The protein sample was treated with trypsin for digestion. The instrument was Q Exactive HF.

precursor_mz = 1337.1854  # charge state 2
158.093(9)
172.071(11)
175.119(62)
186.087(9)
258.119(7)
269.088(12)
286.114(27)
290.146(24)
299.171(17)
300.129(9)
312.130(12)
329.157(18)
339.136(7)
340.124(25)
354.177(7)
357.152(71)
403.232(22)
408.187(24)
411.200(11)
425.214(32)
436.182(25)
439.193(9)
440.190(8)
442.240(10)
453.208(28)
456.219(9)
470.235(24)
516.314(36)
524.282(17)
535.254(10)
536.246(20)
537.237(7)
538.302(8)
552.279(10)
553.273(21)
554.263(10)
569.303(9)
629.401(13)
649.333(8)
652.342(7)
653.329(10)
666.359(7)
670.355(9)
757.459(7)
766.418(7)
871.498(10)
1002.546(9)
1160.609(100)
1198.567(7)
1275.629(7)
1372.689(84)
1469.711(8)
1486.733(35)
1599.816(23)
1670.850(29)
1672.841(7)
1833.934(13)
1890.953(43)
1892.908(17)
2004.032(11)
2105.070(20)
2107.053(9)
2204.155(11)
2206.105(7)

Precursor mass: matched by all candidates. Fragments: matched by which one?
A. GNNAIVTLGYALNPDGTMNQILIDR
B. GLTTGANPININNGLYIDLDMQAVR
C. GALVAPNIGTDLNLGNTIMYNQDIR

Answer: A
Matched b and y fragment ions: 25 for A, 1 for B and 2 for C.

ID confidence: 0.98
Marked peaks:
y1-NH3 158.09
b2 172.07
y1 175.12
internal NA 186.09
a3 258.12
b3-NH3 269.09
b3 286.11
y2 290.15
internal NAI 299.17
internal NNA 300.13
a4 329.16
b4-H2O 339.14
b4-NH3 340.12
b4 357.15
y3 403.23
a5 442.24
b5-NH3 453.21
b5 470.24
y4 516.31
b6-NH3 552.28
b6 569.30
y5 629.40
b7-H2O 652.34
b7-NH3 653.33
b7 670.36
y6 757.46
b8-NH3 766.42
y7 871.50
y8 1002.55
y10 1160.61
y11 1275.63
y12 1372.69
y13-NH3 1469.71
y13 1486.73
y14 1599.82
y15 1670.85
y16 1833.93
y17 1890.95
y18 2004.03
y19 2105.07
y20 2204.16